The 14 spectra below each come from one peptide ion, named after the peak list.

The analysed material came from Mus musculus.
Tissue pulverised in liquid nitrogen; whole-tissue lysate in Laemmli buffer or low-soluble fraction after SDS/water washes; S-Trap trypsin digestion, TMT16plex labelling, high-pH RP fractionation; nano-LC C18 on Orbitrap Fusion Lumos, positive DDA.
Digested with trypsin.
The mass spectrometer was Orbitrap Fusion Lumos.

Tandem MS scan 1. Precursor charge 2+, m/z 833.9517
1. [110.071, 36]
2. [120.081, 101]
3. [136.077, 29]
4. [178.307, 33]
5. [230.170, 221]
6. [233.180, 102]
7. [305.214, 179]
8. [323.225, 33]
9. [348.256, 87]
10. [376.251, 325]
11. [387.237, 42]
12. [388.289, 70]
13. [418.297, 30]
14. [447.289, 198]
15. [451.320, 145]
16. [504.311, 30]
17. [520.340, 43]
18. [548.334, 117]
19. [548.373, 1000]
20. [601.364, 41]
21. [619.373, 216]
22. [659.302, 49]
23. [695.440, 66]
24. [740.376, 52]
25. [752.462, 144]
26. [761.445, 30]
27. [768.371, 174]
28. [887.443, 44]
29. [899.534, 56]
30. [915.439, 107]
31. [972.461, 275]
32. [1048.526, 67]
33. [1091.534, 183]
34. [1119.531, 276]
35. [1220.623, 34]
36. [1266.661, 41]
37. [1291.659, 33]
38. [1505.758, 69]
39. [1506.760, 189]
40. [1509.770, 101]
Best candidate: [+304.2071]-AATAC[+45.9877]FGFPK[+304.2071]
Certainty: 90%
Source protein: tRNA (adenine(58)-N(1))-methyltransferase non-catalytic subunit TRM6 (Trmt6, Q8CE96)
Fragment matches: F immonium = 120.081, whole tag = 305.214, a1 = 348.256, b1 = 376.251, b2 = 447.289, y1 = 451.320, a3 = 520.340, b3 = 548.334, y2 = 548.373, b4-H2O = 601.364, b4 = 619.373, y3 = 695.440, a5 = 740.376, y4 = 752.462, b5 = 768.371, a6 = 887.443, y5 = 899.534, b6 = 915.439, b7 = 972.461, y6 = 1048.526, a8 = 1091.534, b8 = 1119.531, y8 = 1220.623, y9 = 1291.659

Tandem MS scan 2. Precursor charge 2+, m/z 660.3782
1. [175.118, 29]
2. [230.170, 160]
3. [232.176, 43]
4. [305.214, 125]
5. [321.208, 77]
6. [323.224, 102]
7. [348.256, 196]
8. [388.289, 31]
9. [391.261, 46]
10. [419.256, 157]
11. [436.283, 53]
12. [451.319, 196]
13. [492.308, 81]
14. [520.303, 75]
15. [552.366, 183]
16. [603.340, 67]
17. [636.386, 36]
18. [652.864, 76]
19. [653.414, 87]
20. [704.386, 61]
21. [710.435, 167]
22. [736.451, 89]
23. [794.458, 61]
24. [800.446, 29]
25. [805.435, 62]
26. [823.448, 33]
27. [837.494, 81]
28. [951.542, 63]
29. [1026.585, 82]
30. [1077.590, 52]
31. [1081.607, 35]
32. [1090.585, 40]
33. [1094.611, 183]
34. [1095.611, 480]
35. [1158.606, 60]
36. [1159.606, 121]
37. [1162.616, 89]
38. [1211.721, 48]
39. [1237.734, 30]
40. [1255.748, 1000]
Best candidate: [+304.2071]-GM[+15.9949]ASTTK[+304.2071]
Certainty: 90%
Bonds covered: 3 of 6 | Source protein: Tyrosine-protein kinase transmembrane receptor ROR2 (Ror2, Q9Z138)
Fragment matches: whole tag = 305.214, y1 = 451.319, y2 = 552.366, b4-CH4SO = 603.340, y3-NH3 = 636.386, y3 = 653.414, b5-CH4SO = 704.386, y5-NH3 = 794.458, b6-CH4SO = 805.435

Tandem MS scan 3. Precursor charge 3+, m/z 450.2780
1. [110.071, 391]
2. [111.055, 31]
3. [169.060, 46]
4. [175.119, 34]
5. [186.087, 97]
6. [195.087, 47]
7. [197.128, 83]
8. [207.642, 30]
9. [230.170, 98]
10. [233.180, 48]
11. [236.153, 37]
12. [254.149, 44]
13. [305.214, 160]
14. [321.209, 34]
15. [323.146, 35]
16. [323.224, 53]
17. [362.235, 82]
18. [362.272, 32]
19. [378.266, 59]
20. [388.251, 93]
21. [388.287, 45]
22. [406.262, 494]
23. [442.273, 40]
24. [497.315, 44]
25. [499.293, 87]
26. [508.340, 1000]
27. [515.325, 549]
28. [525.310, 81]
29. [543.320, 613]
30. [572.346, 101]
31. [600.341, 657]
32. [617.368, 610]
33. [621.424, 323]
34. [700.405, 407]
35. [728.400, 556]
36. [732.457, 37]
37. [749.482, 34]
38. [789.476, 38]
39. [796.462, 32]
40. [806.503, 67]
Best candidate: [+304.2071]-THGQIGK[+304.2071]
Certainty: 99%
Bonds covered: 5 of 6 | Source protein: B-cell lymphoma/leukemia 11B (Bcl11b, Q99PV8)
Fragment matches: H immonium = 110.071, int GQ = 186.087, int HG = 195.087, whole tag = 305.214, int HGQ = 323.146, a1 = 378.266, b1 = 406.262, y2 = 508.340, a2 = 515.325, b2-H2O = 525.310, b2 = 543.320, a3 = 572.346, b3 = 600.341, y3 = 621.424, a4 = 700.405, b4 = 728.400, y4-NH3 = 732.457, y4 = 749.482, y5-NH3 = 789.476, y5 = 806.503

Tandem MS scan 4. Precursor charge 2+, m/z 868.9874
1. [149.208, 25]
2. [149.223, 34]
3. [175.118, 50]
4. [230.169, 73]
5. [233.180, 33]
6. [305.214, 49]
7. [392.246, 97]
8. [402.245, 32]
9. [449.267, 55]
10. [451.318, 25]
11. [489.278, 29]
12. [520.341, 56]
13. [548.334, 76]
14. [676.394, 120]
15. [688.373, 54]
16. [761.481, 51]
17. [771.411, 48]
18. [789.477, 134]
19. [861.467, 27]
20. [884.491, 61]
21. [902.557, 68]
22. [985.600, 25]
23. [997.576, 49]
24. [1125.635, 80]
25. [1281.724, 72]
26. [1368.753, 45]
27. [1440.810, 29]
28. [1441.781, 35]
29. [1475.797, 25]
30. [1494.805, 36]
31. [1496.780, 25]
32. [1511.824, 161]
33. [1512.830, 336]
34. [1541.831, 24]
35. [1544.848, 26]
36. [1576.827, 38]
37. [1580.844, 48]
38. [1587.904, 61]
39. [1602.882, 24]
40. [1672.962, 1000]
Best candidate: [+304.2071]-SGVQILM[+15.9949]QASGLGR
Certainty: 99%
Bonds covered: 10 of 13 | Source protein: Solute carrier family 12 member 3 (Slc12a3, P59158)
Fragment matches: y1 = 175.118, whole tag = 305.214, b1 = 392.246, y4 = 402.245, b2 = 449.267, y5 = 489.278, a3 = 520.341, b3 = 548.334, b4 = 676.394, y7 = 688.373, a5 = 761.481, y8-CH4SO = 771.411, b5 = 789.477, y9-CH4SO = 884.491, b6 = 902.557, b7-CH4SO = 985.600, y10-CH4SO = 997.576, y11-CH4SO = 1125.635, y13-CH4SO = 1281.724, b13-H2O = 1544.848

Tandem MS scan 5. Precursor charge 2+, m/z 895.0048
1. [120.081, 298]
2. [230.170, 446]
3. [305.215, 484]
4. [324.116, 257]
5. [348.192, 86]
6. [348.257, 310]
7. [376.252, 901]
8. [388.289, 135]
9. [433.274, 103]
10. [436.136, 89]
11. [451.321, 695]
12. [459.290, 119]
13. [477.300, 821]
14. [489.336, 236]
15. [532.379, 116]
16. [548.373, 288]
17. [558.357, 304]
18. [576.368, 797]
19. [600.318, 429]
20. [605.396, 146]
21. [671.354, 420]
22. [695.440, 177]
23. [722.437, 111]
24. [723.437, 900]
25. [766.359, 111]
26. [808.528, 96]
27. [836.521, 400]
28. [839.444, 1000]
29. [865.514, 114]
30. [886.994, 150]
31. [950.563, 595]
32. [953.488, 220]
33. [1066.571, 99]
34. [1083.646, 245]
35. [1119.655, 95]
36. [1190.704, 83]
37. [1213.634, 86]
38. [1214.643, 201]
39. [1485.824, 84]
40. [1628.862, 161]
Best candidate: [+304.2071]-ATVFLNPAAC[+45.9877]K[+304.2071]
Certainty: 90%
Source protein: Acylglycerol kinase, mitochondrial (Agk, Q9ESW4)
Fragment matches: F immonium = 120.081, whole tag = 305.215, int TVF = 348.192, a1 = 348.257, b1 = 376.252, y1 = 451.321, b2-H2O = 459.290, b2 = 477.300, a3 = 548.373, b3-H2O = 558.357, b3 = 576.368, y2 = 600.318, y3 = 671.354, a4 = 695.440, b4 = 723.437, a5 = 808.528, b5 = 836.521, y5 = 839.444, b6 = 950.563, y6 = 953.488, y7 = 1066.571, y8 = 1213.634

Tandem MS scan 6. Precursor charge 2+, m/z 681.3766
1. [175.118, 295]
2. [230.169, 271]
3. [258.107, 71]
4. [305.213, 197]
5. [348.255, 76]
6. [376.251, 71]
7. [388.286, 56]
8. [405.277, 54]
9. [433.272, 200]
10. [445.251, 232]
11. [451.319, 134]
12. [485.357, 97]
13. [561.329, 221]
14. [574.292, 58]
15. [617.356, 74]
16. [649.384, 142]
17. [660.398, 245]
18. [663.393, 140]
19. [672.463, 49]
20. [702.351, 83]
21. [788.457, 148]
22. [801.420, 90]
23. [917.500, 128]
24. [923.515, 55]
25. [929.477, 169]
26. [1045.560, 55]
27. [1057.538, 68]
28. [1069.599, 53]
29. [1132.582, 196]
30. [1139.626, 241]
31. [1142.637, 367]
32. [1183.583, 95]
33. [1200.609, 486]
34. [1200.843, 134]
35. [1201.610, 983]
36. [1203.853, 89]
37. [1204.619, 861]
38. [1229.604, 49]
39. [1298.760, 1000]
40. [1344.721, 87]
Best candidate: [+304.2071]-QQVQEQAAR
Certainty: 99%
Bonds covered: 7 of 8 | Source protein: EvC complex member EVC (Evc, P57680)
Fragment matches: y1 = 175.118, whole tag = 305.213, a1 = 405.277, b1 = 433.272, y4 = 445.251, b2 = 561.329, y5 = 574.292, b3 = 660.398, y6 = 702.351, b4 = 788.457, y7 = 801.420, b5 = 917.500, y8 = 929.477, b6 = 1045.560

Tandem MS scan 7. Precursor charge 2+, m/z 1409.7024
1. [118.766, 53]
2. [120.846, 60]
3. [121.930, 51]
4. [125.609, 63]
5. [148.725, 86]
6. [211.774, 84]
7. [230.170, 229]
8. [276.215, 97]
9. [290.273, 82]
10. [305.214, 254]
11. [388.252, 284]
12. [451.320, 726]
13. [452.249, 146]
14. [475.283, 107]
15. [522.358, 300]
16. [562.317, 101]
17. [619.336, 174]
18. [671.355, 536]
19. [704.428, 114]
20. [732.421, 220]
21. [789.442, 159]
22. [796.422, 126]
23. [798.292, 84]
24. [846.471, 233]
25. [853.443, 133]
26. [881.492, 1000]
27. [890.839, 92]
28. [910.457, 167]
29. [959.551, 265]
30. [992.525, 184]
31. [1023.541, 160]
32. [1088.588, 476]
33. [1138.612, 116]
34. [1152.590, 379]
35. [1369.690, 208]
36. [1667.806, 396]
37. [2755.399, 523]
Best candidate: [+304.2071]-M[+15.9949]SSGLGGLEPAEGSSEQPLC[+45.9877]AK[+304.2071]
Certainty: 90%
Source protein: Unconventional myosin-XIX (Myo19, Q5SV80)
Fragment matches: whole tag = 305.214, y1 = 451.320, b1 = 452.249, b2-CH4SO = 475.283, y2 = 522.358, b3-CH4SO = 562.317, b4-CH4SO = 619.336, y3 = 671.355, b5-CH4SO = 732.421, b6-CH4SO = 789.442, b5 = 796.422, b6 = 853.443, y5 = 881.492, b7 = 910.457, b8-CH4SO = 959.551, y6-NH3 = 992.525, b8 = 1023.541, b9-CH4SO = 1088.588, b9 = 1152.590, y10 = 1369.690

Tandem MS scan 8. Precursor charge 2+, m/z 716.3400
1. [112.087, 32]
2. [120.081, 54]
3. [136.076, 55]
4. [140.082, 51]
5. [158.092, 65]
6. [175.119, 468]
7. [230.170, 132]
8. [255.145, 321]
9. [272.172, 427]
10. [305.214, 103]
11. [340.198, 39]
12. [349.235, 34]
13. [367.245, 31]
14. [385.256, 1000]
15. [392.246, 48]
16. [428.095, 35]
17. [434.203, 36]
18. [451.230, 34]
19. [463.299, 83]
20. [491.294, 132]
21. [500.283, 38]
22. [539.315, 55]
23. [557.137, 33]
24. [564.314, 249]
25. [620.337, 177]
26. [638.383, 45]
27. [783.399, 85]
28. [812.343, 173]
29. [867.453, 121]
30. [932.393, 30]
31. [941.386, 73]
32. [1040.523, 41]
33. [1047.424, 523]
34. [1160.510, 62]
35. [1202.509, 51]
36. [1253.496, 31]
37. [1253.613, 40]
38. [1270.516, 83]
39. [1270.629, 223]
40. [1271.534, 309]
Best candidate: [+304.2071]-WEYC[+45.9877]DIPR
Certainty: 90%
Source protein: Plasminogen (Plg, P20918)
Fragment matches: R-NH3 immonium = 112.087, Y immonium = 136.076, y1-NH3 = 158.092, y1 = 175.119, y2-NH3 = 255.145, y2 = 272.172, whole tag = 305.214, y3-H2O = 367.245, y3 = 385.256, int YC[+45.9877]D = 428.095, a1 = 463.299, b1 = 491.294, y4 = 500.283, int EYC[+45.9877]D = 557.137, b2 = 620.337, b3 = 783.399, y6 = 812.343, b4 = 932.393, y7 = 941.386, b5 = 1047.424, b6 = 1160.510

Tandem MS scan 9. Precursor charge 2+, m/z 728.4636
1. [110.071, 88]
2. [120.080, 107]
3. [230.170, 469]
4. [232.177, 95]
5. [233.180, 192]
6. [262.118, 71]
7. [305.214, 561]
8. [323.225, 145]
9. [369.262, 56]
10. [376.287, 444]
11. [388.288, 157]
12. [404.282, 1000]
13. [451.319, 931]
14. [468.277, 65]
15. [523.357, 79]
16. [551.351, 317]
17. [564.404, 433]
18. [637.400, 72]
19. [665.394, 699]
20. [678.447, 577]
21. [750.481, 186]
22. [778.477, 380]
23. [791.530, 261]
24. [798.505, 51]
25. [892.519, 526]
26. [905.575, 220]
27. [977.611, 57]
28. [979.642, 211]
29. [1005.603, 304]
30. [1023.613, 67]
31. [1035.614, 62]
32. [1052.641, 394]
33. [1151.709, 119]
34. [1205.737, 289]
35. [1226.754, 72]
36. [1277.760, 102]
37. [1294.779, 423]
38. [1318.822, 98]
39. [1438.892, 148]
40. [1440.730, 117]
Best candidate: [+304.2071]-VFNINLK[+304.2071]
Certainty: 99%
Bonds covered: 6 of 6
Fragment matches: F immonium = 120.080, int FN = 262.118, whole tag = 305.214, a1 = 376.287, b1 = 404.282, y1 = 451.319, a2 = 523.357, b2 = 551.351, y2 = 564.404, a3 = 637.400, b3 = 665.394, y3 = 678.447, a4 = 750.481, b4 = 778.477, y4 = 791.530, b5 = 892.519, y5 = 905.575, a6 = 977.611, b6 = 1005.603, y6-NH3 = 1035.614, y6 = 1052.641

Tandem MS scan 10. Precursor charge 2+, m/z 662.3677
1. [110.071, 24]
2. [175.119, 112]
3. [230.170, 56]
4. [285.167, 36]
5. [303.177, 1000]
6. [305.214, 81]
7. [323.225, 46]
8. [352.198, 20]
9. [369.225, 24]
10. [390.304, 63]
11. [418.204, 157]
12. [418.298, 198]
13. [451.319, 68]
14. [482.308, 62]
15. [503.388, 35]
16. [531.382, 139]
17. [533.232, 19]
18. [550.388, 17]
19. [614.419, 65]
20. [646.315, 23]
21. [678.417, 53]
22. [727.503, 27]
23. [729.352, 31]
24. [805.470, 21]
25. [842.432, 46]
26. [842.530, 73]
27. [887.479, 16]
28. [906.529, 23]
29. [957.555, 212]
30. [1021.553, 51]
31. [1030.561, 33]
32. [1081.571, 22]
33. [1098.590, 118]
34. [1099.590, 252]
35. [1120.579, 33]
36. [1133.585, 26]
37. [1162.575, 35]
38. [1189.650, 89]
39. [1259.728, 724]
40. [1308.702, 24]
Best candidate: [+304.2071]-LLM[+15.9949]LDDQR
Certainty: 99%
Bonds covered: 7 of 7 | Source protein: Lysosomal acid glucosylceramidase (Gba1, P17439)
Fragment matches: y1 = 175.119, y2-H2O = 285.167, y2 = 303.177, whole tag = 305.214, a1 = 390.304, y3 = 418.204, b1 = 418.298, a2 = 503.388, b2 = 531.382, y4 = 533.232, b3-CH4SO = 614.419, y5 = 646.315, b3 = 678.417, b4-CH4SO = 727.503, y6-CH4SO = 729.352, y7-CH4SO = 842.432, b5-CH4SO = 842.530, b5 = 906.529, b6-CH4SO = 957.555, b6 = 1021.553

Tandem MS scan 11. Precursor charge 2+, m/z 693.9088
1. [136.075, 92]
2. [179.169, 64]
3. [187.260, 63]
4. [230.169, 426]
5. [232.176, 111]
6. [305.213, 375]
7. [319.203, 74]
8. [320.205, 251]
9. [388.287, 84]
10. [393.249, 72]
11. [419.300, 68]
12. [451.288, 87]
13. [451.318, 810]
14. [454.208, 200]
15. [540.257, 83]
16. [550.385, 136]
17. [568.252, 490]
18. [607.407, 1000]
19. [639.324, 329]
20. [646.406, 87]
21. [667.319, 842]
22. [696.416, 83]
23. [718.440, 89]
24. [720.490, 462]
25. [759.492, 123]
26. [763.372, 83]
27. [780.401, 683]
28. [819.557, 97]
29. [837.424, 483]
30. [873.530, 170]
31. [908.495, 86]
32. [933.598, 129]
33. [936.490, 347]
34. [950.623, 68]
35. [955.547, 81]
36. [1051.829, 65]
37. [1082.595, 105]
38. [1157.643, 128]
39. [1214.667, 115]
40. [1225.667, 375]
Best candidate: [+304.2071]-C[+45.9877]NVIGVK[+304.2071]
Certainty: 90%
Source protein: Mitochondrial Rho GTPase 1 (Rhot1, Q8BG51)
Fragment matches: whole tag = 305.213, y1 = 451.318, b1 = 454.208, a2 = 540.257, y2 = 550.385, b2 = 568.252, y3 = 607.407, a3 = 639.324, b3 = 667.319, y4 = 720.490, b4-NH3 = 763.372, b4 = 780.401, y5 = 819.557, b5 = 837.424, a6 = 908.495, y6 = 933.598, b6 = 936.490

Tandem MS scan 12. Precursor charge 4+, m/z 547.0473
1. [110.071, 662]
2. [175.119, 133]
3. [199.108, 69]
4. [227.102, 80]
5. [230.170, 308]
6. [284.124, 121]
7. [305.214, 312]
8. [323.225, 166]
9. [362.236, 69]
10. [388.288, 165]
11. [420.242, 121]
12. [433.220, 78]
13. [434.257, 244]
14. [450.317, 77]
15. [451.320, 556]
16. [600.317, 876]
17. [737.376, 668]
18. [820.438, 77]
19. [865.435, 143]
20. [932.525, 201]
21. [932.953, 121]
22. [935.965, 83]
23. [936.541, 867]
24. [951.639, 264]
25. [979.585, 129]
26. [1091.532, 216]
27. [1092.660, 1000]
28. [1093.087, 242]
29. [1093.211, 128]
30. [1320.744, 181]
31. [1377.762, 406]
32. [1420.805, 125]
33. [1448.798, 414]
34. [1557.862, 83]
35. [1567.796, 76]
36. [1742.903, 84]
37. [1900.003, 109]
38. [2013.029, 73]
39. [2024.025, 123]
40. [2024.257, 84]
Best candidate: [+304.2071]-DK[+304.2071]GANPEGAHC[+45.9877]K[+304.2071]
Certainty: 90%
Source protein: Protocadherin gamma-C3 (Pcdhgc3, Q91XX1)
Fragment matches: H immonium = 110.071, int PE-CO = 199.108, int PE = 227.102, int PEG = 284.124, whole tag = 305.214, b1 = 420.242, y5²⁺ = 433.220, y1 = 451.320, y2 = 600.317, y3 = 737.376, y5 = 865.435, y7 = 1091.532, parent²⁺ = 1093.087, b7 = 1320.744, b8 = 1377.762, a9 = 1420.805, b9 = 1448.798

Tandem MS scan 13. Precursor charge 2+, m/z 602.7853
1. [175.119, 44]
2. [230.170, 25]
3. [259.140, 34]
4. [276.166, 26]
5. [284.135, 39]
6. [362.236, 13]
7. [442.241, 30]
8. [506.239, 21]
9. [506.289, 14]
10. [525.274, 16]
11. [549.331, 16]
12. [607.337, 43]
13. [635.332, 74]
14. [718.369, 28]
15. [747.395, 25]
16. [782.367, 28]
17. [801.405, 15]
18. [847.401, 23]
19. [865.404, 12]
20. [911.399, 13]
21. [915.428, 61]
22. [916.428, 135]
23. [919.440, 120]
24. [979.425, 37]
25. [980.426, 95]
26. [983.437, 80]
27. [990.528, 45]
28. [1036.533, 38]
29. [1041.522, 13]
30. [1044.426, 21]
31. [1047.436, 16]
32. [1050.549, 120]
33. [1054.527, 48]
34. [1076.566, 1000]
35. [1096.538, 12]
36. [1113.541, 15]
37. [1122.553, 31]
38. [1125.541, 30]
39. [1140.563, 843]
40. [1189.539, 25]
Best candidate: [+304.2071]-GSGEM[+15.9949]M[+15.9949]TR
Certainty: 90%
Bonds covered: 6 of 7
Fragment matches: y1 = 175.119, y2-NH3 = 259.140, y2 = 276.166, b1 = 362.236, y4-CH4SO = 506.239, b3 = 506.289, a4 = 607.337, b4 = 635.332, b5-CH4SO = 718.369, b5 = 782.367, b6-CH4SO = 865.404, b6-H2O = 911.399

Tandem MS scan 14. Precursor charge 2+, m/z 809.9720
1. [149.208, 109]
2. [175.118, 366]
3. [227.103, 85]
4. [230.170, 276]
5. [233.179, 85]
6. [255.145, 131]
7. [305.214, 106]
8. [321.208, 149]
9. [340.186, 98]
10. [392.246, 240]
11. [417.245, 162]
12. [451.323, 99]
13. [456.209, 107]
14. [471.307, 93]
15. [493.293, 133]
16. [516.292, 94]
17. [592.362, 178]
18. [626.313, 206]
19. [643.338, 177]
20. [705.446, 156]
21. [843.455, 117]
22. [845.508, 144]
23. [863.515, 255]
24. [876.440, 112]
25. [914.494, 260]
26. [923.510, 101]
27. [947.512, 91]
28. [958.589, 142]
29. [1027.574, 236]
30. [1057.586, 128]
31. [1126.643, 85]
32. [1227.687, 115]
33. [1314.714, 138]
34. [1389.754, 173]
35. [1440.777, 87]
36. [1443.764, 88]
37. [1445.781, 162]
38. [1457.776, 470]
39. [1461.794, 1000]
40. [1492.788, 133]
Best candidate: [+304.2071]-STVIASLPELER
Certainty: 99%
Bonds covered: 9 of 11 | Source protein: Transmembrane protein 131 (Tmem131, O70472)
Fragment matches: y1 = 175.118, int PE = 227.103, whole tag = 305.214, int LPE = 340.186, b1 = 392.246, y3 = 417.245, b2 = 493.293, b3 = 592.362, y5-NH3 = 626.313, y5 = 643.338, b4 = 705.446, y7 = 843.455, b6-H2O = 845.508, b6 = 863.515, y8 = 914.494, b7-H2O = 958.589, y9 = 1027.574, y10 = 1126.643, y11 = 1227.687